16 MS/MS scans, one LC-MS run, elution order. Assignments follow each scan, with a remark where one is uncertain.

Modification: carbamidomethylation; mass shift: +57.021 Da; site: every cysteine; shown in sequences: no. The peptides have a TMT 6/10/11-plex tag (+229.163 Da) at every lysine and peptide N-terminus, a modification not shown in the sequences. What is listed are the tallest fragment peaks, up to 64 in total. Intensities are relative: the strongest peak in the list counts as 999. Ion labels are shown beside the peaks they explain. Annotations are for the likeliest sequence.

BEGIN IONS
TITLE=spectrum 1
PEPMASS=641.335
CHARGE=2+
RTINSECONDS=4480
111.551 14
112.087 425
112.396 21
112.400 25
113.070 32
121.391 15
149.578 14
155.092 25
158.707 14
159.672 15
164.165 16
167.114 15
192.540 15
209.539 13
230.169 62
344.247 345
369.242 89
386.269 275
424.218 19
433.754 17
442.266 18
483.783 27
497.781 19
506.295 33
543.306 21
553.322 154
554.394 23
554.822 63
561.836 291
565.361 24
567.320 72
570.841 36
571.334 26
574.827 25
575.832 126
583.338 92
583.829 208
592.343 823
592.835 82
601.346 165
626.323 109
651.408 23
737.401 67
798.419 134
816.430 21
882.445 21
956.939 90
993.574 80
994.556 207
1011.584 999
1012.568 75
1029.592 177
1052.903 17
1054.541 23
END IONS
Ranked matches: not identified

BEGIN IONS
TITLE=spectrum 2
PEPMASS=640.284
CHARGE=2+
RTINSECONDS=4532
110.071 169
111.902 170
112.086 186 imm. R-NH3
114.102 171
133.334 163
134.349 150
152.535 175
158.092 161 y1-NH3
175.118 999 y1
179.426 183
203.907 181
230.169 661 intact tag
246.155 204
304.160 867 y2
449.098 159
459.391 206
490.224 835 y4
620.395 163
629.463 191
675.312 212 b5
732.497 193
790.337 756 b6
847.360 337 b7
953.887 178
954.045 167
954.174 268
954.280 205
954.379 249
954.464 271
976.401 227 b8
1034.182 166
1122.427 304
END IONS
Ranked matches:
- GSGEDDGEER	0.80
- other	0.20

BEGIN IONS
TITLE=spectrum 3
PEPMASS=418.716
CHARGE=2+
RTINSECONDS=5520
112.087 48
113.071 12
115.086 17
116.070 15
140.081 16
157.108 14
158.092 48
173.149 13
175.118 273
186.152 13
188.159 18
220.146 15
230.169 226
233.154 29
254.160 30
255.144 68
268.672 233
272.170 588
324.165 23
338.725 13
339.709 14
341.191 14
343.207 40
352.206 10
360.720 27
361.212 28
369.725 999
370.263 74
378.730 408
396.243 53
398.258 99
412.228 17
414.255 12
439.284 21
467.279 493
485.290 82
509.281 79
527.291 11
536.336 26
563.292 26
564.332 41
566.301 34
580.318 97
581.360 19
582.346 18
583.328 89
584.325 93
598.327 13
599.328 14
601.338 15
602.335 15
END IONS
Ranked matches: unknown

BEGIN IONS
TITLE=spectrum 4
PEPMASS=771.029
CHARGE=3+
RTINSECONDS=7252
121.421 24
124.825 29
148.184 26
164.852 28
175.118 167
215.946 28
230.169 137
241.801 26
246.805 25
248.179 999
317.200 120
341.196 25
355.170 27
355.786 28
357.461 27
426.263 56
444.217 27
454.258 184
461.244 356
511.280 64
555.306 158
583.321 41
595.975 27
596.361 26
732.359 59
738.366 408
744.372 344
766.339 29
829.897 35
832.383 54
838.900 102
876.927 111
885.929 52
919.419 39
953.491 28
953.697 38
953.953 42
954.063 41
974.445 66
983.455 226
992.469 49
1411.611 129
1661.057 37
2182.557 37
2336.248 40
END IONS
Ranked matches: unknown

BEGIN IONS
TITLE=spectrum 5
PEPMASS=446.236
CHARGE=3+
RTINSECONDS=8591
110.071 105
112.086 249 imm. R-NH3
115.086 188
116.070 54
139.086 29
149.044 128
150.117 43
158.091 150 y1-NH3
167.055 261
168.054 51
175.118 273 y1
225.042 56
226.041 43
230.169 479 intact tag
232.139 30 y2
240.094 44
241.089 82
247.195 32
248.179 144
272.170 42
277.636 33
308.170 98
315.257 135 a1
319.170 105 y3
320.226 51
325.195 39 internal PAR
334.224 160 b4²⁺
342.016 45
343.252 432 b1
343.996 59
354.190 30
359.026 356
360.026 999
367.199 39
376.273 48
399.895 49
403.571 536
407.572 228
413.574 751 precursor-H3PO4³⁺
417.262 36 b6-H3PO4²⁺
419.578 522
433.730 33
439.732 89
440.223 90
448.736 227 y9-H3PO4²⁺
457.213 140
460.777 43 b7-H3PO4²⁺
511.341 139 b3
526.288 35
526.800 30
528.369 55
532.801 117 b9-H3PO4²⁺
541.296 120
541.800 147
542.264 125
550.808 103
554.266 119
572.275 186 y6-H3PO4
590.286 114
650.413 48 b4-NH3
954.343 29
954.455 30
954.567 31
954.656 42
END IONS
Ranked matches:
- IPARPS[+79.9663]SSGR	0.70
- IPARPSS[+79.9663]SGR	0.25
Positional isomers that this scan does not fully resolve.

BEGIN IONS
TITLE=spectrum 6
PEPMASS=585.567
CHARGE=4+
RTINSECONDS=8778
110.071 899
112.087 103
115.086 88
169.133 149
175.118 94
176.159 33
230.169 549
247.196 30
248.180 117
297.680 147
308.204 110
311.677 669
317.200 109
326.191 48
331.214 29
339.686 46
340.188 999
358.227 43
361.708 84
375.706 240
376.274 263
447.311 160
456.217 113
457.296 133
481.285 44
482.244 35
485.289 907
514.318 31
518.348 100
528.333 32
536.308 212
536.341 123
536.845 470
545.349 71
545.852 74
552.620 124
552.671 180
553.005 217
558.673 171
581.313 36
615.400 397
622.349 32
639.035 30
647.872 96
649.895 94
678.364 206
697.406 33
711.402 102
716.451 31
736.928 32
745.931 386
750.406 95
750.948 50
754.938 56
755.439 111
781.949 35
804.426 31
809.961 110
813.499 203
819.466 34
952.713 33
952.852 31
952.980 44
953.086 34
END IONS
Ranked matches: none found

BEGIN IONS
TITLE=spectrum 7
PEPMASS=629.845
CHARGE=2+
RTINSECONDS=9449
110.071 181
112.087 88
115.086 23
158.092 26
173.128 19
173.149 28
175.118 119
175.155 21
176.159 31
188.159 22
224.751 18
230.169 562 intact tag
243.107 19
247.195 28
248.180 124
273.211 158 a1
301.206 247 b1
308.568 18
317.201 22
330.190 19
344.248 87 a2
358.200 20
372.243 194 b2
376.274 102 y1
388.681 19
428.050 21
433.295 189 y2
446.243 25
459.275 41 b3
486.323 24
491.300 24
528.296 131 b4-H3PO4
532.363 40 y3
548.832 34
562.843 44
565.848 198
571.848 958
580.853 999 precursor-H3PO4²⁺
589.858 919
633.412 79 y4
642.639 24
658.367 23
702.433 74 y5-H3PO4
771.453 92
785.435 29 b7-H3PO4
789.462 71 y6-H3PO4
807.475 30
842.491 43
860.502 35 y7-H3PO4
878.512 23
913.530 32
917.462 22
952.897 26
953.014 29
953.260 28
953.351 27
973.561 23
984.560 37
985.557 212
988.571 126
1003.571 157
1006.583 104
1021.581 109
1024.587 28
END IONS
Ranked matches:
- AASS[+79.9663]TVGK	0.95
Mods: phosphorylation on S4; Molecular formula: C45[13C]8H94N11[15N]2O19P; Calculated monoisotopic mass: 1257.6736 Da; Bond coverage: 7 of 7

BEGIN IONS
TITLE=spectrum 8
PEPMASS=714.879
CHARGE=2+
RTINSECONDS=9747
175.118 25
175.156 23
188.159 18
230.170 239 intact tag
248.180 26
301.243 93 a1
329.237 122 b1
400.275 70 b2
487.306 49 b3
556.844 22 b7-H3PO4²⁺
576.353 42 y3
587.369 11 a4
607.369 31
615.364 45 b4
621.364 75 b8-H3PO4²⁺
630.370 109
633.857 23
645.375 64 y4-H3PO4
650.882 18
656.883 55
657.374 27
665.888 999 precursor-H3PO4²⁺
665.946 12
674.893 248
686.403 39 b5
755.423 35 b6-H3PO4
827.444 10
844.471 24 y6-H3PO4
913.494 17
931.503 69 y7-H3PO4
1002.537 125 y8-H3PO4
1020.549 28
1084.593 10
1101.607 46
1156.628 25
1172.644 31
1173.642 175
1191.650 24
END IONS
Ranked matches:
- VASQAS[+79.9663]KEA	0.99
Mods: phosphorylation on S6; Molecular formula: C52[13C]8H104N13[15N]2O22P; Calculated monoisotopic mass: 1427.7427 Da; Bond coverage: 6 of 8

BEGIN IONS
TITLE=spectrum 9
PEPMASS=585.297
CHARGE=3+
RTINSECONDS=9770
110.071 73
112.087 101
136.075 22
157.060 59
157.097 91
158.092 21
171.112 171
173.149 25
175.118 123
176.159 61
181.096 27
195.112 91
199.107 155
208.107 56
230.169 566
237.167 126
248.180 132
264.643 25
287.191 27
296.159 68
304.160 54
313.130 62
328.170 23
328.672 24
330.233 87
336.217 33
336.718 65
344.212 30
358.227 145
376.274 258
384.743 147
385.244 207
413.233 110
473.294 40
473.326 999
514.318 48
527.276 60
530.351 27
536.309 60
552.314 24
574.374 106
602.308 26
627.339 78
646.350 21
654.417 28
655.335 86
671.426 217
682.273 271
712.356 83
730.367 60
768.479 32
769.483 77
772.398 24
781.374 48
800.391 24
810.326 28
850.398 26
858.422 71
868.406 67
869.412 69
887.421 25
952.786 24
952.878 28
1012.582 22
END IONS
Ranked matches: no reliable match

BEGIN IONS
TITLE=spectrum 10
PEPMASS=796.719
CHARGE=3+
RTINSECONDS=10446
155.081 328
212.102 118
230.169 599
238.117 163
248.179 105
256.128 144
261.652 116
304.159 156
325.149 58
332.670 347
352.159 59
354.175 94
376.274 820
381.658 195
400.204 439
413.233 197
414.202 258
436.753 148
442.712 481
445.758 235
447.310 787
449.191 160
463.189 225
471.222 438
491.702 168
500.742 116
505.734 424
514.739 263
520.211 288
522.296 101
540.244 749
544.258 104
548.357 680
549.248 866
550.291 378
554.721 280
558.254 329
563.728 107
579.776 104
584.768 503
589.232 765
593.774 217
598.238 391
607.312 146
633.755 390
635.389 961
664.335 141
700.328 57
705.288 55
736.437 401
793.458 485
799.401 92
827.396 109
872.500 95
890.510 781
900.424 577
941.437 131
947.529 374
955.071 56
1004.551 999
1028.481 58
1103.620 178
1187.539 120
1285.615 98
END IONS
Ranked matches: unknown

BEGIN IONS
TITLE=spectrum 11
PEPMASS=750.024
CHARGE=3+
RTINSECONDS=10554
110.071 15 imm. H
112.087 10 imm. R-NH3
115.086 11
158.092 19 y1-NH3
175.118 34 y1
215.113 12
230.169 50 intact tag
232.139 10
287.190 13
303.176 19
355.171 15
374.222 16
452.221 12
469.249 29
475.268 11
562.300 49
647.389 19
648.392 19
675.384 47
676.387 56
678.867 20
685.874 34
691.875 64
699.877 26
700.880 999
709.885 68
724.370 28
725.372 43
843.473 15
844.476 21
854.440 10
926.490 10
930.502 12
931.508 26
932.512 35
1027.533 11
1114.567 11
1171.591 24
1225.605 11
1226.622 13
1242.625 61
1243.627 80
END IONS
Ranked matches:
- LQSASNAAAAGSTHS[+79.9663]GAGAGPR	0.25
- LQSASNAAAAGS[+79.9663]THSGAGAGPR	0.15
- LQSASNAAAAGST[+79.9663]HSGAGAGPR	0.10
- FDLGSLSQPADT[+79.9663]SSTGSLR	0.05
- other	0.45

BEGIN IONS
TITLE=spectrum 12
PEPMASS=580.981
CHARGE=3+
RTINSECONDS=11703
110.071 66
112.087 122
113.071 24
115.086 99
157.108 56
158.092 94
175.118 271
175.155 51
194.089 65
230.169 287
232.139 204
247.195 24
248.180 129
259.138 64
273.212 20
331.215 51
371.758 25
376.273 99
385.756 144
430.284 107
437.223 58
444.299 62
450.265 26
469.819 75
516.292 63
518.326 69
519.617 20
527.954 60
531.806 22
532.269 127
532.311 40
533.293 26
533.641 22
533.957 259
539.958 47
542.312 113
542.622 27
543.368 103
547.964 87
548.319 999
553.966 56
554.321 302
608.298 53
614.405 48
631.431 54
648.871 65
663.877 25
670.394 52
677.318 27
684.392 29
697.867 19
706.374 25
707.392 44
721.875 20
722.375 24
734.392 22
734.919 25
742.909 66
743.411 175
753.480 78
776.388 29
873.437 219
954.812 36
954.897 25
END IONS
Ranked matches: unassigned

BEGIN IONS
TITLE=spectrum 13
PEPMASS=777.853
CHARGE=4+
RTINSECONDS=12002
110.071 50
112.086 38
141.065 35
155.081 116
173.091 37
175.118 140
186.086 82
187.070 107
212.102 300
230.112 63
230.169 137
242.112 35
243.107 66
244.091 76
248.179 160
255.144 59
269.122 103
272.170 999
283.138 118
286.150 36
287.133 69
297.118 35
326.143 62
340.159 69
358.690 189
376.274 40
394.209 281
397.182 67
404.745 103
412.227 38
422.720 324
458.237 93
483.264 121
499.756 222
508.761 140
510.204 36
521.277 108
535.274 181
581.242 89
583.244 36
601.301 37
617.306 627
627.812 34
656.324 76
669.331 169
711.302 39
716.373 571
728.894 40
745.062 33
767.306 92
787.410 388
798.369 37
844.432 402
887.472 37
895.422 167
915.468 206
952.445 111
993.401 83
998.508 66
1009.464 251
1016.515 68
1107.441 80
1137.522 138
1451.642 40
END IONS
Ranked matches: unassigned

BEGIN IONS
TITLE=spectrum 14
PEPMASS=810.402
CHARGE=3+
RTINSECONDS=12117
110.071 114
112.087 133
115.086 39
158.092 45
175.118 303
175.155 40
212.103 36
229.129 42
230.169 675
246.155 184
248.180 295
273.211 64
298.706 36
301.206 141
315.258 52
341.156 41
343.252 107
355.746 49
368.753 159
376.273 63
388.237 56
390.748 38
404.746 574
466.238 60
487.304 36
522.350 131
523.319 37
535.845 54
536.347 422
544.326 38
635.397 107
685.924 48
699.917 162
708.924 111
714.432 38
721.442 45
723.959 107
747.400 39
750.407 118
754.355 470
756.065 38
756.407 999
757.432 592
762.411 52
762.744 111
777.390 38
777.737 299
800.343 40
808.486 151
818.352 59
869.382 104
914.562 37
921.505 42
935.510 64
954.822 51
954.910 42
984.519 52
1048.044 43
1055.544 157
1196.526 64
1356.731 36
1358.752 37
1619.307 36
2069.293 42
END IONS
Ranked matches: none found

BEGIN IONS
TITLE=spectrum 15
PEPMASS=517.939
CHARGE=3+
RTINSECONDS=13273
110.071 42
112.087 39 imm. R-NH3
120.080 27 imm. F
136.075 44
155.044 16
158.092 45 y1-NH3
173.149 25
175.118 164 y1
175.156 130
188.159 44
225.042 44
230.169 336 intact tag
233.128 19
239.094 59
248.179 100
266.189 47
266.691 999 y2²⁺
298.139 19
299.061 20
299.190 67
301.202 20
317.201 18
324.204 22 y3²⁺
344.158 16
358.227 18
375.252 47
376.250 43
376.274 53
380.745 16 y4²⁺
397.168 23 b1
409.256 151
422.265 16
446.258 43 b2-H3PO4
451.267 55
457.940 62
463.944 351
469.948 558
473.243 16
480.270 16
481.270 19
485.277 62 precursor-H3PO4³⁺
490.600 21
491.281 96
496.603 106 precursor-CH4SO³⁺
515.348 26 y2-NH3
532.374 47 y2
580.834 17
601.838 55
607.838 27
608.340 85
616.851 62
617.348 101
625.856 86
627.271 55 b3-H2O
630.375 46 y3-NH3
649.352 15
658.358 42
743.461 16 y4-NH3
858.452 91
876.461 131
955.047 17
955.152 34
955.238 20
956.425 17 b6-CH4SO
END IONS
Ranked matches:
- S[+79.9663]FTM[+15.9949]LDKR	0.85
- other	0.15
Mods: phosphorylation on S1 and oxidation on M4; Molecular formula: C59[13C]8H113N14[15N]2O21PS; Calculated monoisotopic mass: 1550.7934 Da; Bond coverage: 5 of 7

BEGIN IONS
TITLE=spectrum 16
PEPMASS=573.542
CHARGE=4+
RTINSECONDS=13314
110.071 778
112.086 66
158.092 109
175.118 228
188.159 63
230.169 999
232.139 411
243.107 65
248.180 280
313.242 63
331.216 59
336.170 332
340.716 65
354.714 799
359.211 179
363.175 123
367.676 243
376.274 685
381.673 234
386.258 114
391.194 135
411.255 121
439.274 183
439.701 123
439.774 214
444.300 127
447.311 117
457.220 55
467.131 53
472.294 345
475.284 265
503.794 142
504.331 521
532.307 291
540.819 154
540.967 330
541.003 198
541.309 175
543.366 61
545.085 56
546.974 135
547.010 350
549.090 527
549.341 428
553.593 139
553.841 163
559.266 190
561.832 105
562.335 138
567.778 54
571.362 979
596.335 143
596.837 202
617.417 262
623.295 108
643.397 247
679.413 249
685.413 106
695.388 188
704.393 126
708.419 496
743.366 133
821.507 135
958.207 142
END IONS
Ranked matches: no reliable match

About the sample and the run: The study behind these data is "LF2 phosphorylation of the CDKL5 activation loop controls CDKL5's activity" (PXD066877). Sample from Chlamydomonas reinhardtii. The study asks how the kinase CDKL5 (LF5) is activated by LF2 and how its loss changes cilia in Chlamydomonas. Purified flagella from wild type and lf5 mutant cells, along with CDKL5 mutant and rescued strains, were compared by TMT-labelled proteomics and phosphoproteomics. Each run holds a TMT mix of several strains. Sample details: method: TMT 6-plex, Q Exactive Plus. Digestion protease: trypsin. Fragmentation | HCD.